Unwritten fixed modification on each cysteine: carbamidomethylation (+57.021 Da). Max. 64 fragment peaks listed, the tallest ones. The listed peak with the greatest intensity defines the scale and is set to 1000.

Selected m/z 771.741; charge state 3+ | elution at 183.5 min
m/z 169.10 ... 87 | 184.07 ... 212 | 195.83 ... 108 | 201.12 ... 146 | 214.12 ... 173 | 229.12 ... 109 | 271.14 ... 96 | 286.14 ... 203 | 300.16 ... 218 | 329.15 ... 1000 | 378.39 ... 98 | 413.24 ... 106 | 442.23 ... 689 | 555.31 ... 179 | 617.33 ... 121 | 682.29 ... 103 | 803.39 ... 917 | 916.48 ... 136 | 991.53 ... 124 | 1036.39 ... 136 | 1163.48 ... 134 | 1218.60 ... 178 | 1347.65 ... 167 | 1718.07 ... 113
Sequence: [+43.0058]-AVDILADIIQNSTLGEAEIER (tentative)
Assigned peaks: internal DI-CO at 201.12; b2 at 214.12; internal DI at 229.12; internal LAD at 300.16; b3 at 329.15; internal DILA at 413.24; b4 at 442.23; b5 at 555.31; y5 at 617.33; y7 at 803.39; y8 at 916.48; y11 at 1218.60

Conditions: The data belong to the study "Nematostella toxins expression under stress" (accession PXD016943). The sample under study is from Nematostella vectensis. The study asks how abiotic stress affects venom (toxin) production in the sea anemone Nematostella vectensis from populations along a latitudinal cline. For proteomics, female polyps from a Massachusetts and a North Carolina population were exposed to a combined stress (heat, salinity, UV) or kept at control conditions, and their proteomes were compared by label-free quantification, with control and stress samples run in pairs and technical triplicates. Experimental condition: material: whole polyps (3 females pooled); strain: North Carolina population; treatment: control (20 °C, normal conditions). Enzyme used for proteolysis: trypsin. Peptides were fragmented with HCD and the spectra were recorded on Q Exactive.